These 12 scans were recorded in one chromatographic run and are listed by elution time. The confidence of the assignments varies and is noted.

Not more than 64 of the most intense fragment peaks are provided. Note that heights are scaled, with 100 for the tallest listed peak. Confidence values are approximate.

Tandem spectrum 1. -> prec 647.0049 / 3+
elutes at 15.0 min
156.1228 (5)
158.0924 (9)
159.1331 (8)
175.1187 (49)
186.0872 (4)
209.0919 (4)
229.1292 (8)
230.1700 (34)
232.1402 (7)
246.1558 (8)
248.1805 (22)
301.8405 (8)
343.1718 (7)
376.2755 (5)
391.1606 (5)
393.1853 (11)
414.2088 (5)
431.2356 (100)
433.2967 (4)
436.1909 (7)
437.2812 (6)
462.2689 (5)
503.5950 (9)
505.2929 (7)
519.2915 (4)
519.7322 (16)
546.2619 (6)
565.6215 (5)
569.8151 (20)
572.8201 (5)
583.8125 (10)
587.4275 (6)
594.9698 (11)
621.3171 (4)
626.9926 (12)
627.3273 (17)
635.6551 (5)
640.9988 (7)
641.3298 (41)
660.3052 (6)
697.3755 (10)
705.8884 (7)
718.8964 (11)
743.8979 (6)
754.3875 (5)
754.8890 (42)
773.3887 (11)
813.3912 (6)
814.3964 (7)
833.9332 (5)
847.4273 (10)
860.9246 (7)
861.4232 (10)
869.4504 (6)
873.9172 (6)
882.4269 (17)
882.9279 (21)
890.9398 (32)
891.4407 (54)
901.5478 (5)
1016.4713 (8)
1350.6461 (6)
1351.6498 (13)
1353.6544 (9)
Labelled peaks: 431.24 y4, 175.12 y1, 754.89 b9^2+, 641.33 p-NH3^3+, 230.17 cleaved tag, 519.73 y9^2+, 773.39 y7, 697.38 b8^2+, 847.43 b11^2+, 583.81 b6^2+, 158.09 y1-NH3, 246.16 y2, 229.13 y2-NH3, 641.00 p-H2O^3+, 343.17 y3-NH3, 546.26 y5, 660.31 y6, 587.43 b1, 901.55 b4, 414.21 y4-NH3, 186.09 int(NA)
Sequences that fit:
1. [TMT6plex]-K[TMT6plex]NAENELNDANAR, carrying a sodium ion in place of a proton (+21.982 Da) at an undetermined site: very likely, 90%
From protein: Paramyosin (A0A286QYA2); Observed mass: 1937.993 Da

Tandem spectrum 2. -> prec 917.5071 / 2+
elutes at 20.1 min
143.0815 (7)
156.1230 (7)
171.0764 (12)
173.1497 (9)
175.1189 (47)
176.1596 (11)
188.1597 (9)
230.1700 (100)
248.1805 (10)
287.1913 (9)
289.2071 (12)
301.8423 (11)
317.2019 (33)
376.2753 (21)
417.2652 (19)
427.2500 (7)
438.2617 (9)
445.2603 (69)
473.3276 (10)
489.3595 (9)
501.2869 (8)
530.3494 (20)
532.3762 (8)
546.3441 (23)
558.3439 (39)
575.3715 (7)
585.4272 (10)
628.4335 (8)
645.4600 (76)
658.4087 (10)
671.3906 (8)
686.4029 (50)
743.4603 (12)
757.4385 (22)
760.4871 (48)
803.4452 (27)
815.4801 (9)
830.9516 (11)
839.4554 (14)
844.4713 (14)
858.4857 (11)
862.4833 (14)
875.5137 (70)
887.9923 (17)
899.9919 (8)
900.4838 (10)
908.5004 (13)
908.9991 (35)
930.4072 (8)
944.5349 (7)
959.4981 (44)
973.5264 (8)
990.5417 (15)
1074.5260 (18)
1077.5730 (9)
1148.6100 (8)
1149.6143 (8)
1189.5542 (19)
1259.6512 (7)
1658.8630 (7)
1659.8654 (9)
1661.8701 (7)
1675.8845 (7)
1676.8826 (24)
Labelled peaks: 230.17 cleaved tag, 645.46 y3, 875.51 y5, 445.26 b2, 686.40 b4, 760.49 y4, 175.12 y1, 959.50 b7, 558.34 b3, 909.00 p-NH3^2+, 317.20 b1, 757.44 b5, 530.35 a3, 417.27 a2, 1189.55 b9, 1074.53 b8, 990.54 y6, 844.47 b6, 908.50 p-H2O^2+, 289.21 a1, 743.46 y4-NH3, 858.49 y5-NH3, 658.41 a4, 1077.57 y7, 1149.61 y8 isotope, 1148.61 y8, 628.43 y3-NH3, 532.38 y2, 1259.65 y9-NH3, 427.25 b2-H2O
Sequences that fit:
1. [TMT6plex]-SQLQASN[Deamidated]DDLK[TMT6plex]R: near certain, 99%
Chemical formula: C71[13C]8H134N20[15N]2O27; Monoisotopic mass: 1832.9998 Da; Error: -0.1 ppm; Bonds covered: 11 of 11; From protein: Paramyosin (A0A286QYA2); Observed mass: 1833.000 Da; Residues the ladder does not order: none

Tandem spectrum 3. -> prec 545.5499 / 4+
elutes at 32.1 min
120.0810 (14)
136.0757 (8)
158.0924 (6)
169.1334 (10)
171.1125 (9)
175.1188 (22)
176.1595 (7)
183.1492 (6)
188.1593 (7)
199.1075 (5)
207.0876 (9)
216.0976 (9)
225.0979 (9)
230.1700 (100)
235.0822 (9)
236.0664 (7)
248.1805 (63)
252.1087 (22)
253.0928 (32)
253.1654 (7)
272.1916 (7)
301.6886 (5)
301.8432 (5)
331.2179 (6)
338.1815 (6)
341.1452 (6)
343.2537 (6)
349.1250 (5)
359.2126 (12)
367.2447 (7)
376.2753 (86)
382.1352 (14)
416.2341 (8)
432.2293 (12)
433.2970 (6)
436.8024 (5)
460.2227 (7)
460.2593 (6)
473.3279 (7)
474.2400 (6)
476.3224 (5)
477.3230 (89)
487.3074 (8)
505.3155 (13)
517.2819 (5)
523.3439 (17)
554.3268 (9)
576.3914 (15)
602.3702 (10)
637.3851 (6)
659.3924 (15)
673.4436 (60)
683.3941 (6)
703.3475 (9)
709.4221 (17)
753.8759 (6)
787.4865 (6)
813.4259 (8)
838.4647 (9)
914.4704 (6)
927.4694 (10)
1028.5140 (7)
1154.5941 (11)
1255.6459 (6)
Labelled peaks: 230.17 cleaved tag, 477.32 y2, 376.28 y1, 673.44 y4, 576.39 y3, 120.08 immonium F, 171.11 a2, 367.24 int(PLR), 1028.51 b9, 1255.65 b11, 914.47 b8, 753.88 b13^2+, 787.49 y5, 199.11 b2
Sequences that fit:
1. TPLRPFSDNINHNPVTK[TMT6plex]: near certain, 99%
Chemical formula: C94[13C]4H156N27[15N]O28; Monoisotopic mass: 2178.1748 Da; Error: -2.0 ppm; Bonds covered: 9 of 16; From protein: Hemocyanin type 1 (A0A7R6RYX0); Observed mass: 2178.170 Da; Residues the ladder does not order: T1-P2, L3-D8, I10-N11

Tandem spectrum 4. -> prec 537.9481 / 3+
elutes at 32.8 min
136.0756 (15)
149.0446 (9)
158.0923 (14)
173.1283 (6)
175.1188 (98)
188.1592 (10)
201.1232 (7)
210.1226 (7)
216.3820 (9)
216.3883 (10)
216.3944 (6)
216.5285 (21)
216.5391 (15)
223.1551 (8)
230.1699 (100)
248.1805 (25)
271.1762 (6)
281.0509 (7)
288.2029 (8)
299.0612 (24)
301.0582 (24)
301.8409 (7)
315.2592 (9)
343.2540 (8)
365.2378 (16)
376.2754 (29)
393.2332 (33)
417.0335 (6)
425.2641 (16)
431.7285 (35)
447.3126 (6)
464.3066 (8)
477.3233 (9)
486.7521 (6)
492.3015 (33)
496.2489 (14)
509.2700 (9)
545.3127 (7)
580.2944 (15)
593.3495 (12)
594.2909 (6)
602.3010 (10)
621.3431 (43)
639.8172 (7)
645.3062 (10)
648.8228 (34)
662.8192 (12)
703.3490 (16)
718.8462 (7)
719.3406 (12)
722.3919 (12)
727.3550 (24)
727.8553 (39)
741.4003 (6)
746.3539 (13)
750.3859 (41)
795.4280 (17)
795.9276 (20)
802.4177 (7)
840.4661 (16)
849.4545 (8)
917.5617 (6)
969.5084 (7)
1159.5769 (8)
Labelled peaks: 230.17 cleaved tag, 175.12 y1, 621.34 b3, 492.30 b2, 393.23 b1, 425.26 y3, 365.24 a1, 840.47 y8, 136.08 immonium Y, 158.09 y1-NH3, 496.25 y9^2+, 662.82 b10^2+, 593.35 a3, 464.31 a2, 288.20 y2, 741.40 y7, 271.18 y2-NH3
Sequences that fit:
1. [TMT6plex]-YVEEVTGASHIR + a sodium ion in place of a proton (+21.982 Da) (site open): very likely, 90%
From protein: Hemocyanin type 1 (A0A7R6RYX0); Observed mass: 1610.822 Da

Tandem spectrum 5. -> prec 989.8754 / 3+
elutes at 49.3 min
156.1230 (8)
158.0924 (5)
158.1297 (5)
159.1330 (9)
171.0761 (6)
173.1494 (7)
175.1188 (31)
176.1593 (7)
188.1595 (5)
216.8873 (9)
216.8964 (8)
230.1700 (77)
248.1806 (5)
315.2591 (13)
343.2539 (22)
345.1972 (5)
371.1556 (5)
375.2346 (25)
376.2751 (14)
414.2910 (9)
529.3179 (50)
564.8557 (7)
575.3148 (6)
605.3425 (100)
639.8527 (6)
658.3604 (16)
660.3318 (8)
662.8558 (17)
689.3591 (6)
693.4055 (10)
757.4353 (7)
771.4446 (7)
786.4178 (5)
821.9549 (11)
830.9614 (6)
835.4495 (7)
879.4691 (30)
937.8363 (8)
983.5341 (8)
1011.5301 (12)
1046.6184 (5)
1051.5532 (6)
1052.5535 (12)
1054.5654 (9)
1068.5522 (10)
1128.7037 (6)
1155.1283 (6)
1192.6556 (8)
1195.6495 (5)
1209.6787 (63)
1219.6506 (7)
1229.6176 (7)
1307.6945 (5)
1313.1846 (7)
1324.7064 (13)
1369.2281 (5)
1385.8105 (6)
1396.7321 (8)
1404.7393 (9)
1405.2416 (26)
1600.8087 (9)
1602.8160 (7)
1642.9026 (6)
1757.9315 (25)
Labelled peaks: 605.34 y8^2+, 230.17 cleaved tag, 1209.68 y8, 529.32 b3, 175.12 y1, 879.47 b11^2+, 375.23 y3, 1757.93 b11, 343.25 b1, 662.86 y9^2+, 658.36 b4, 1324.71 y9, 315.26 a1, 821.95 b10^2+, 693.41 b8^2+, 414.29 b2, 1192.66 y8-NH3, 983.53 p-H2O^3+, 1219.65 y16^2+, 757.44 b9^2+, 771.44 b5, 564.86 b6^2+, 575.31 y5, 1385.81 b8, 1642.90 b10, 689.36 y6, 1155.13 y15^2+, 1128.70 b6, 1046.62 y7, 158.09 y1-NH3
Sequences that fit:
1. [TMT6plex]-LADELK[TMT6plex]QEQEN[Deamidated]YK[TMT6plex]NAESLR selected as M+1: very likely, 90%
Chemical formula: C120[13C]12H215N30[15N]3O43; Monoisotopic mass: 2965.5965 Da; Bonds covered: 15 of 18; From protein: Paramyosin (A0A286QYA2); Observed mass: 2966.604 Da (M+1 peak); Residues the ladder does not order: Q7-E8, A15-E16, S17-L18

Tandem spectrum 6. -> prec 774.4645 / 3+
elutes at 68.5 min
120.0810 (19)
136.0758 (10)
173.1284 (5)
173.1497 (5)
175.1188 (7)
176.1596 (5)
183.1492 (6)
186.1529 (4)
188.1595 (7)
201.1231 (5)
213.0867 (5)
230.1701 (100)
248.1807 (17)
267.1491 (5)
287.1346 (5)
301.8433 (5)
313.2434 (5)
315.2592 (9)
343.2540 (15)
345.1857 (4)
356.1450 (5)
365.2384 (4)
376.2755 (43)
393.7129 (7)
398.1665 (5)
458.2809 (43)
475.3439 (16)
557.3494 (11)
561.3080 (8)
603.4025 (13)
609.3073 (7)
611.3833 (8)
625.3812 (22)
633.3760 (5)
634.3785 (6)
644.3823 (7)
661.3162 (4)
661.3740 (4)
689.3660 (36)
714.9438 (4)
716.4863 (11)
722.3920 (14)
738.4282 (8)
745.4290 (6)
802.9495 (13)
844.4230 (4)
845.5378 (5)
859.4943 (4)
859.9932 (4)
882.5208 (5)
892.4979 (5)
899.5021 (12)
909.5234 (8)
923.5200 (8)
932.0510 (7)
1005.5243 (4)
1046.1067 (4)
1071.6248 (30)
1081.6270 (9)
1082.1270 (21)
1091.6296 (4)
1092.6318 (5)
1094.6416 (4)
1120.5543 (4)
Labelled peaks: 230.17 cleaved tag, 376.28 y1, 458.28 b2, 1071.62 y7, 625.38 b7^2+, 120.08 immonium F, 475.34 y2, 343.25 b1, 603.40 y3, 802.95 b10^2+, 557.35 b3, 716.49 y4, 315.26 a1, 738.43 b9^2+, 923.52 b12^2+, 932.05 y12^2+, 644.38 b4, 745.43 b5, 356.15 int(PEE), 882.52 y11^2+, 892.50 b6, 859.99 b11^2+ isotope, 714.94 y8^2+, 859.49 b11^2+
Sequences that fit:
1. [TMT6plex]-LDVSTFK[TMT6plex]PEEIQVK[TMT6plex] selected as M+1: near certain, 99%
Chemical formula: C98[13C]12H181N20[15N]3O30; Monoisotopic mass: 2319.3658 Da; Bonds covered: 12 of 13; From protein: Hsp20 (hsp20, A0A165BF35); Observed mass: 2320.372 Da (M+1 peak); Residues the ladder does not order: P8-E9

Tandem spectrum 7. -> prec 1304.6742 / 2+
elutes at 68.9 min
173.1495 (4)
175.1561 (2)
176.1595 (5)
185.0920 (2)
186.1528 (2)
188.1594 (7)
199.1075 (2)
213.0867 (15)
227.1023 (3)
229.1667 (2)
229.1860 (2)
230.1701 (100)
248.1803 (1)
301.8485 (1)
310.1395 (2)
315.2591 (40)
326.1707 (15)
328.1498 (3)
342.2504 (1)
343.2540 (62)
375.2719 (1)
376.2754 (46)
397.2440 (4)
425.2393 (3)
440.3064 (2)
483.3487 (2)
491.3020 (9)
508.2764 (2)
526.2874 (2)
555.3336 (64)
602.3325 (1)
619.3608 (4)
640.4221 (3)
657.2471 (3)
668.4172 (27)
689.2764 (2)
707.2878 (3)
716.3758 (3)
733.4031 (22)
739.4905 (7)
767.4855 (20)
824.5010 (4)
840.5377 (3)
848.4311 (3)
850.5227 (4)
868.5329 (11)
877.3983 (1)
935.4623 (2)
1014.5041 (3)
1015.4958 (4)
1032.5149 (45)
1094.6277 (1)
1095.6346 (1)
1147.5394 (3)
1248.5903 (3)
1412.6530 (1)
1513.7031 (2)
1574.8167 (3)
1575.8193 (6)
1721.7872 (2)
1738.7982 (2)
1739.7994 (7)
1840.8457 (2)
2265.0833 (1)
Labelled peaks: 230.17 cleaved tag, 555.33 b3, 343.25 b1, 376.28 y1, 1032.51 y7, 315.26 a1, 668.42 b4, 733.40 y4, 767.49 b5, 326.17 int(PDL), 213.09 int(PD), 868.53 b6, 491.30 y2, 1739.80 y13 isotope, 739.49 a5, 1575.82 b12 isotope, 1015.50 y7-NH3, 850.52 b6-H2O, 619.36 y3, 328.15 int(TPE), 848.43 y5, 707.29 int(PETYTD), 425.24 int(PDLV), 227.10 int(PE), 1014.50 y7-H2O, 640.42 a4, 1147.54 y8, 1248.59 y9, 657.25 int(PSDNQD), 716.38 y4-NH3, 840.54 a6, 1574.82 b12, 1738.80 y13, 310.14 int(TPE-H2O), 185.09 int(PS), 526.29 int(PDLVT), 199.11 int(TP), 440.31 b2, 935.46 y6, 1095.63 b8 isotope, 602.33 y3-NH3, 1094.63 b8
Sequences that fit:
1. [TMT6plex]-LPDLVTPETYTDPSDNQDK[TMT6plex] selected as M+2: near certain, 99%
Chemical formula: C108[13C]8H182N24[15N]2O41; Monoisotopic mass: 2605.3165 Da; Bonds covered: 16 of 18; From protein: Hemocyanin type 1 (A0A7R6RYX0); Observed mass: 2607.334 Da (M+2 peak); Residues the ladder does not order: P7-E8, T9-Y10

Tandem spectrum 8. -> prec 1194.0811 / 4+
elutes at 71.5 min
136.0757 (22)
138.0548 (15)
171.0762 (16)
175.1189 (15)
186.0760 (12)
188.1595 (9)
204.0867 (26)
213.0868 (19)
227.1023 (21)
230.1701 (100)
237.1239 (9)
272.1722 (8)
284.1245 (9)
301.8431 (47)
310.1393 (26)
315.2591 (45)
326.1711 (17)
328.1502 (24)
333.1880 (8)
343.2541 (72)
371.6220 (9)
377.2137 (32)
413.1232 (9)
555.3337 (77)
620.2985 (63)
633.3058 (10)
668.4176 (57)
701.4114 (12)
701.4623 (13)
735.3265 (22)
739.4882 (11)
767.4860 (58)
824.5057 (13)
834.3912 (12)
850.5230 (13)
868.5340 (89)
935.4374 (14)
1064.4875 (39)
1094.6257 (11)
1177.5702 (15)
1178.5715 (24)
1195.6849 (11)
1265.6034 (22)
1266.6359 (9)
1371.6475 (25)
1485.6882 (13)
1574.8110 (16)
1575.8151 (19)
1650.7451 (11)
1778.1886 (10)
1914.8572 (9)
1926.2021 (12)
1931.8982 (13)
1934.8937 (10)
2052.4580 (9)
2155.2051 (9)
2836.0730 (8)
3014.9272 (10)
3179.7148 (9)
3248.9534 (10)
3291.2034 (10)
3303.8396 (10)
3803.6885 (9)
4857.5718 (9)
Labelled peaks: 230.17 cleaved tag, 868.53 b6, 555.33 b3, 343.25 b1, 620.30 y5, 767.49 b5, 668.42 b4, 315.26 a1, 1064.49 y9, 377.21 y3, 310.14 int(TPE-H2O), 1371.65 y12, 1178.57 y10 isotope, 328.15 int(TPE), 735.33 y6, 136.08 immonium Y, 227.10 int(PE), 213.09 int(PD), 1575.82 b12 isotope, 326.17 int(PDL), 1574.81 b12, 175.12 y1, 1177.57 y10, 935.44 y8, 850.52 b6-H2O, 1931.90 y16, 1485.69 y13, 834.39 y7, 739.49 a5, 1094.63 b8, 1195.68 b9, 1914.86 y16-NH3
Sequences that fit:
1. [TMT6plex]-LPDLVTPETYTDPSDNQDK[TMT6plex]HNPWYNGHIETVDQDTTR selected as M+3: toss-up, 60%
2. [TMT6plex]-LPDLVTPETYTDPSDN[Deamidated]QDK[TMT6plex]HNPWYNGHIETVDQDTTR selected as M+2: long shot, 15%
3. [TMT6plex]-LPDLVTPETYTDPSDNQDK[TMT6plex]HN[Deamidated]PWYNGHIETVDQDTTR selected as M+2: long shot, 15%
Either deamidation, or the instrument picked a heavier isotope.
From protein: Hemocyanin type 1 (A0A7R6RYX0); Observed mass: 4772.295 Da (M+3 peak)

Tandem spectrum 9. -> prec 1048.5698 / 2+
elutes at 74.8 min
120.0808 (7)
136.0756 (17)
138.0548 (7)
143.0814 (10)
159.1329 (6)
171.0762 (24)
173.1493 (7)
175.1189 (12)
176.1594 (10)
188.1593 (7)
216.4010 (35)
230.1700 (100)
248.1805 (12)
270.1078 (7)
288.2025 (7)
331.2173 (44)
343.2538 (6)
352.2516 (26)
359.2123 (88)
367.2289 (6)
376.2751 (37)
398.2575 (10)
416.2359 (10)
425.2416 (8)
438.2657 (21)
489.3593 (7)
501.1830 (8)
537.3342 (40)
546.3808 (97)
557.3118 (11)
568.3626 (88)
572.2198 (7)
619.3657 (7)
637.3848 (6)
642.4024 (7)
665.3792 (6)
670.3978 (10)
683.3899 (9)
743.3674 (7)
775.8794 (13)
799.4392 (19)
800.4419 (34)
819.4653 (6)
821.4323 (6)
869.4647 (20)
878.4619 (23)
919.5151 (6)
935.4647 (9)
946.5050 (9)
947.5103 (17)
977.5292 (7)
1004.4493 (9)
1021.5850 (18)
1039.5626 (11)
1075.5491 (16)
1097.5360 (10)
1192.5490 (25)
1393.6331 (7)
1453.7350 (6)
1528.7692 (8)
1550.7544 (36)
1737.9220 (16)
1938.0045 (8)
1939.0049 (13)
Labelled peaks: nothing assigned
Sequences that fit: none found
Observed mass: 2095.125 Da

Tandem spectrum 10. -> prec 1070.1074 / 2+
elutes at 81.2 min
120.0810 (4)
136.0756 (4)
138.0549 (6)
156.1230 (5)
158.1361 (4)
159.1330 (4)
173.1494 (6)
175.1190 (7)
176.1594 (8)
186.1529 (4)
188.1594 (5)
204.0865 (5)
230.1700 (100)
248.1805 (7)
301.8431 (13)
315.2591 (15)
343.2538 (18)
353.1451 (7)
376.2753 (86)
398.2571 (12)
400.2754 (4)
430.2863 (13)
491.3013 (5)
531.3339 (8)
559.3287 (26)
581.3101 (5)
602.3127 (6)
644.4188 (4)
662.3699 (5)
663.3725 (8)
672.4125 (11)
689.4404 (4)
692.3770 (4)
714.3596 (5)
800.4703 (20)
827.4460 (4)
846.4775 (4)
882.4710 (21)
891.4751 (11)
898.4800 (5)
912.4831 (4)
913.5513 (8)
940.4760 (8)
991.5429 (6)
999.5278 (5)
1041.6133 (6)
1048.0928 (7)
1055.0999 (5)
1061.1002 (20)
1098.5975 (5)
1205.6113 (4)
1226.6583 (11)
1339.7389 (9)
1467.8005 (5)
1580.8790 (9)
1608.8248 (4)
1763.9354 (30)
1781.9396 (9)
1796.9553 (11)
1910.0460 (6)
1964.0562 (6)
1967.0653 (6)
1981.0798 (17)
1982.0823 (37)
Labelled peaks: 230.17 cleaved tag, 376.28 y1, 1763.94 b14, 559.33 b3, 800.47 b5, 1061.10 p-H2O^2+, 343.25 b1, 315.26 a1, 430.29 b2, 672.41 b4, 1796.96 y14, 1226.66 y9, 1580.88 y12, 1339.74 y10, 913.55 b6, 531.33 a3, 1041.61 b7, 1467.80 y11, 898.48 y6, 999.53 y7, 714.36 y4, 1098.60 y8, 827.45 y5, 644.42 a4
Sequences that fit:
1. [TMT6plex]-LSELQIQVTALSNDK[TMT6plex] and a sodium ion in place of a proton (+21.982 Da), position not fixed by the fragments: very likely, 90%
From protein: Paramyosin (A0A286QYA2); Observed mass: 2138.200 Da

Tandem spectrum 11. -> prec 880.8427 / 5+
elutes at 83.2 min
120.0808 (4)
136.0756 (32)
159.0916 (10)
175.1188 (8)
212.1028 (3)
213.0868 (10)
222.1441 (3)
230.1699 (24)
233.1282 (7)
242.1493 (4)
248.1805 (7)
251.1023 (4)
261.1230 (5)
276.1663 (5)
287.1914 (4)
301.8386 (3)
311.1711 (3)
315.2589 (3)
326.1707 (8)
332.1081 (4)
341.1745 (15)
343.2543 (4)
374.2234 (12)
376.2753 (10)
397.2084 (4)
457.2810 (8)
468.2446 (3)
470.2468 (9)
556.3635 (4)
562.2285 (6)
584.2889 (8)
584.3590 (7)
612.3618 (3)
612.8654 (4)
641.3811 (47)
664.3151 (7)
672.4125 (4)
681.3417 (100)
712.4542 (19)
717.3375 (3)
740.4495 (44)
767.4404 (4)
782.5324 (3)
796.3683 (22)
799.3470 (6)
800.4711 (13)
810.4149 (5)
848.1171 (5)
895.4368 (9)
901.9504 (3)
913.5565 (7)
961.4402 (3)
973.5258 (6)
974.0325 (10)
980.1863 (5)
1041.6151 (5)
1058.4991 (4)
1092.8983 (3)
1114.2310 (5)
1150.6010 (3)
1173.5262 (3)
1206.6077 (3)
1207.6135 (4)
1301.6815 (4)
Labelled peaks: 681.34 y6, 641.38 b5, 740.45 b6, 136.08 immonium Y, 230.17 cleaved tag, 796.37 y7, 712.45 a6, 341.17 y6^2+, 374.22 b2, 974.03 b13^2+ isotope, 159.09 immonium W, 213.09 int(PD), 895.44 y8, 470.25 y4, 175.12 y1, 584.29 y5, 326.17 int(LPD), 584.36 b4, 664.32 y6-NH3, 233.13 int(PY-CO), 562.23 int(PYWD), 973.53 b13^2+, 261.12 int(PY), 276.17 y2, 1058.50 y9, 1301.68 b10, 332.11 int(SED), 397.21 int(PDLA), 287.19 b1, 556.36 a4, 212.10 int(PN), 468.24 int(PDLAA), 1173.53 y10
Sequences that fit:
1. [TMT6plex]-GSPIGVPYWDWTK[TMT6plex]PM[Oxidation]THLPDLAASEDYVDPNGHTR selected as M+3: toss-up, 50%
2. [TMT6plex]-GSPIGVPYWDWTK[TMT6plex]PMTHLP[Oxidation]DLAASEDYVDPNGHTR selected as M+3: long shot, 20%
3. [TMT6plex]-GSPIGVPYWDWTK[TMT6plex]P[Oxidation]MTHLPDLAASEDYVDPNGHTR selected as M+3: long shot, 20%
The site of the modification is ambiguous.
From protein: Hemocyanin type 1 (A0A7R6RYX0); Observed mass: 4399.177 Da (M+3 peak)

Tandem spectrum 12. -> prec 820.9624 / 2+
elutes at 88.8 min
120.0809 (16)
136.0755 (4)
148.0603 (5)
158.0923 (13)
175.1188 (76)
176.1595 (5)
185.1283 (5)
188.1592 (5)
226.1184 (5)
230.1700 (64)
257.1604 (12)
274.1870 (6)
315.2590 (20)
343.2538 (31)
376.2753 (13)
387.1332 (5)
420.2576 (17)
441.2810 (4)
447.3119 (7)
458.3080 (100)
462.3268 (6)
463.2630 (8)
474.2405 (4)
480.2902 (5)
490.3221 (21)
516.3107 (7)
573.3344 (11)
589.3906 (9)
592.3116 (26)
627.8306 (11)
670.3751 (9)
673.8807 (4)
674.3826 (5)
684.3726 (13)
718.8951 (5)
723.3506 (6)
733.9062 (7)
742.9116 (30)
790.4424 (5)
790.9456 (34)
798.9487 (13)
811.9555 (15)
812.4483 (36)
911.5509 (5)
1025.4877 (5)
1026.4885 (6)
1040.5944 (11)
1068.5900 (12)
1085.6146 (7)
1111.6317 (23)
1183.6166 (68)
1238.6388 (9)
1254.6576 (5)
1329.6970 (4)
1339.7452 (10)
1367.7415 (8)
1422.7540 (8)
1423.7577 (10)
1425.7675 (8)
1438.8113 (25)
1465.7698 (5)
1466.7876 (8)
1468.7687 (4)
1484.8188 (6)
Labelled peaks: 458.31 y4, 175.12 y1, 1183.62 b8, 230.17 cleaved tag, 812.45 p-NH3^2+, 343.25 b1, 490.32 b2, 315.26 a1, 120.08 immonium F, 811.96 p-H2O^2+, 158.09 y1-NH3, 1068.59 b7, 257.16 y2-NH3, 1040.59 a7, 573.33 y5, 1339.75 a10, 589.39 b3, 1367.74 b10, 274.19 y2, 462.33 a2, 185.13 int(AL), 1254.66 b9, 441.28 y4-NH3
Sequences that fit:
1. [TMT6plex]-LFVTQVEDALVR and a sodium ion in place of a proton (+21.982 Da), position not fixed by the fragments: very likely, 90%
From protein: Hemocyanin type 1 (A0A7R6RYX0); Observed mass: 1639.910 Da

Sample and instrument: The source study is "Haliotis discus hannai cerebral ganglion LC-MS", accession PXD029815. Species of origin: Haliotis discus hannai. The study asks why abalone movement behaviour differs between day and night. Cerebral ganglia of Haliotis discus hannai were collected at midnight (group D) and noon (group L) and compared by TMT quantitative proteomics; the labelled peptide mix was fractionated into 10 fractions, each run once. Proteins were digested with trypsin. Fragmentation: HCD; instrument: LTQ FT.